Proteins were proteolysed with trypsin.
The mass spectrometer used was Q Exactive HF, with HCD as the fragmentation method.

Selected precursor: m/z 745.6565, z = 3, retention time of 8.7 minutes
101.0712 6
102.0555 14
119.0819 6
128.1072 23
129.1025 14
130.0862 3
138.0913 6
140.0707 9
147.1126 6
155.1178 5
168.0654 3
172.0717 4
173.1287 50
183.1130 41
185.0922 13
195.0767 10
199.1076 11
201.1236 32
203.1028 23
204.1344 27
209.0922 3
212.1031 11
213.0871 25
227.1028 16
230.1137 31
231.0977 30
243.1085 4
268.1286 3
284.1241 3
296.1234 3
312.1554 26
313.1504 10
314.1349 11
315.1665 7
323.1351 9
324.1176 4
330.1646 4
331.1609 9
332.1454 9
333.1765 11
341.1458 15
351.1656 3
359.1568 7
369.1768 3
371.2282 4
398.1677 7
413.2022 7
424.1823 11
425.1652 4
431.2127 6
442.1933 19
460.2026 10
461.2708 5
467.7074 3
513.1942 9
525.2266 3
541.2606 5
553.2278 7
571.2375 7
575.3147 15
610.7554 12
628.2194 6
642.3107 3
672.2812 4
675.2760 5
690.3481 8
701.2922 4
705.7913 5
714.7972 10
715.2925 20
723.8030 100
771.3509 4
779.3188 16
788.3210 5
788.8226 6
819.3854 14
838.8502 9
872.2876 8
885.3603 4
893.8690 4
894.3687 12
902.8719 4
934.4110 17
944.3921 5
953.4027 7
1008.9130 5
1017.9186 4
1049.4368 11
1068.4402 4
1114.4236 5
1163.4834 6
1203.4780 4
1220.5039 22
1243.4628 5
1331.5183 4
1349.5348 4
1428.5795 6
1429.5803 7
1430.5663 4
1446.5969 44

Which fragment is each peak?
147.1126 y1 | 204.1344 y2 | 333.1765 y3 | 461.2708 y4 | 575.3147 y5 | 690.3481 y6 | 819.3854 y7 | 934.4110 y8 | 467.7074 y8^2 | 1049.4368 y9 | 525.2266 y9^2 | 1163.4834 y10 | 1220.5039 y11 | 610.7554 y11^2 | 1349.5348 y12 | 675.2760 y12^2 | 1446.5969 y13 | 723.8030 y13^2 | 788.3210 y14^2 | 838.8502 y15^2 | 902.8719 y16^2 | 953.4027 y17^2 | 1017.9186 y18^2 | 1068.4402 y19^2 | 201.1236 b2 | 330.1646 b3 | 431.2127 b4 | 129.1025 y1-H2O | 130.0862 y1-NH3 | 315.1665 y3-H2O | 1203.4780 y11-NH3 | 1331.5183 y12-H2O | 1428.5795 y13-H2O | 1429.5803 y13-NH3 | 714.7972 y13-H2O^2 | 715.2925 y13-NH3^2 | 779.3188 y14-H2O^2 | 893.8690 y16-H2O^2 | 894.3687 y16-NH3^2 | 944.3921 y17-H2O^2 | 1008.9130 y18-H2O^2 | 183.1130 b2-H2O | 312.1554 b3-H2O | 413.2022 b4-H2O | 541.2606 b5-H2O | 642.3107 b6-H2O | 771.3509 b7-H2O | 173.1287 a2 | 172.0717 internal GN | 199.1076 internal EP-CO | 203.1028 internal TE-CO | 209.0922 internal EP-H2O | 212.1031 internal TQ-H2O | 213.0871 internal TE-H2O | 227.1028 internal EP | 230.1137 internal TQ | 231.0977 internal TE | 284.1241 internal PEG | 313.1504 internal TQT-H2O | 314.1349 internal TET-H2O | 331.1609 internal TQT | 332.1454 internal TET | 341.1458 internal ETQ-H2O | 359.1568 internal ETQ | 398.1677 internal PEGN | 460.2026 internal TETQ | 513.1942 internal PEGND | 628.2194 internal PEGNDD | 101.0712 immonium Q | 102.0555 immonium E | 788.8226 y14^2+i

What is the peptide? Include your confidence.
VTETQTEPEGNDDEDNKEGK
Probability: 0.99